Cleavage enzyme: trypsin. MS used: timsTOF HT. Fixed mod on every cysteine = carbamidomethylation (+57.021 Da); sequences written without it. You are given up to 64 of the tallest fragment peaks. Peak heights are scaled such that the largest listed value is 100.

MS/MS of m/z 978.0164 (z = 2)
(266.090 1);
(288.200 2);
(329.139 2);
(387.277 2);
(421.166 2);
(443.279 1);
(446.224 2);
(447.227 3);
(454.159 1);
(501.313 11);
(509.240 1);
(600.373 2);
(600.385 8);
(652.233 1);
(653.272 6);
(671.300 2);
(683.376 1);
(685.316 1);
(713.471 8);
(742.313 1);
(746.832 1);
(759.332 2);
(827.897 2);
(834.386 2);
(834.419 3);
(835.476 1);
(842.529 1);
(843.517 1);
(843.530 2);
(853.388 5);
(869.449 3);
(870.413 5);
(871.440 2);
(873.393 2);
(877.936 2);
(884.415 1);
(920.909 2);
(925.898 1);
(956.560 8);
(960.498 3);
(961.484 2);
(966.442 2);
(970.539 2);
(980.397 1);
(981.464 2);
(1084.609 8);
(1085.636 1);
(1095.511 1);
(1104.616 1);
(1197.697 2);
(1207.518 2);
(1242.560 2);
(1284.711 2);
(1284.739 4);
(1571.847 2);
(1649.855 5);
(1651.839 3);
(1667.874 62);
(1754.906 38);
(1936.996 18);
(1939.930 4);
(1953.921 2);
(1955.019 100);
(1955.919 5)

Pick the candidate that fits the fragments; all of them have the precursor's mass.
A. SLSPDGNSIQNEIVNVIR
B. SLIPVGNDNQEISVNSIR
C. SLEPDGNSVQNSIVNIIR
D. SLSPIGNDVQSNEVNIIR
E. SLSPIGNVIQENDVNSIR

SLSPDGNSIQNEIVNVIR, candidate A.

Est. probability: 99%
Assigned peaks:
  288.200 y2
  387.277 y3
  501.313 y4
  600.385 y5
  671.300 b7
  713.471 y6
  869.449 y16-NH3²⁺
  956.560 y8
  981.464 b10-H2O
  1084.609 y9
  1095.511 b11-H2O
  1197.697 y10
  1242.560 b12
  1284.739 y11
  1649.855 y15-H2O
  1667.874 y15
  1754.906 y16
  1955.019 parent